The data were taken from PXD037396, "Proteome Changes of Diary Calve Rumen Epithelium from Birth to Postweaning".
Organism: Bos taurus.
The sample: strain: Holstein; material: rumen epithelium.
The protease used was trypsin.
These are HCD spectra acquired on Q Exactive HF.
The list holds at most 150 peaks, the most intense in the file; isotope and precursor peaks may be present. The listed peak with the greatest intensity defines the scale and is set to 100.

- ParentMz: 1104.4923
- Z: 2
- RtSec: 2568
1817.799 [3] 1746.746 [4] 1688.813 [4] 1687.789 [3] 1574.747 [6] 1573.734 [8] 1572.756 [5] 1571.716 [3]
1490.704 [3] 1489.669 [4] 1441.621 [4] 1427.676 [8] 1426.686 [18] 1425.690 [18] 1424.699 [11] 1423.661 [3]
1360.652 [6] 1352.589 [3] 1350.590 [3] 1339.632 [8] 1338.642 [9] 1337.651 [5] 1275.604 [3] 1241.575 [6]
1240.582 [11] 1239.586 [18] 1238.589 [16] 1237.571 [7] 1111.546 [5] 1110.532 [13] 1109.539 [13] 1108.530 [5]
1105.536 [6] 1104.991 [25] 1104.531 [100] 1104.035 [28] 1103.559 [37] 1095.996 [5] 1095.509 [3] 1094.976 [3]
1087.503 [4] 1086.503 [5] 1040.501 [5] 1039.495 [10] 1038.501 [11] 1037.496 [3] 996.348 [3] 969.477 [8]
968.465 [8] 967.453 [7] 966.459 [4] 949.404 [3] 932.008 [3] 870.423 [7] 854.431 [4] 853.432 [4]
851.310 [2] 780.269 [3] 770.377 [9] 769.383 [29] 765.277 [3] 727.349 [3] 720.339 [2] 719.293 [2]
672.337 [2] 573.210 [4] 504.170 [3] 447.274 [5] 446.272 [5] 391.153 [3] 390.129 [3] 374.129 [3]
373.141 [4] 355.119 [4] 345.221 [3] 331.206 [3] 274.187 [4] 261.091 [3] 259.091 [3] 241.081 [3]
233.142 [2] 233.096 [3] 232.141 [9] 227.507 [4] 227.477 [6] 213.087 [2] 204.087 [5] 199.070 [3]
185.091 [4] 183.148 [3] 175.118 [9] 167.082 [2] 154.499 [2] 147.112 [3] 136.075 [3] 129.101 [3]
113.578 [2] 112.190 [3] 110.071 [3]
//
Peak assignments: 175.118 y1 +R, 232.141 y2 +G, 331.206 y3 +V, 672.337 y6 +PED, 769.383 y7 +P, 870.423 y8 +T, 1360.652 y12, 1489.669 y13 +E, 1746.746 y16 +GAE, 1817.799 y17 +A, 391.153 b3 +EFN, 719.293 b7, 373.141 b3-H2O, 374.129 b3-NH3, 1095.996 p-NH3^2, 233.142 y2 isotope
Sequence: EFNAGAEEDFEVTPPEDVGR
Est. probability: 0.90
Modifications: none
Molecular formula: C95H138N24O37
Theoretical neutral mass: 2206.9655 Da
Precursor error: +2.1 ppm
Explained intensity: 13%
Cleavages seen: 10 of 19
Protein: Polyunsaturated fatty acid lipoxygenase ALOX15 (ALOX15B, F1MXW0)
Protein's organism: Bos taurus
Neutral mass: 2206.970 Da
Order not fixed by the main ion series: E1-N3, G5-E7, D9-V12, P15-D17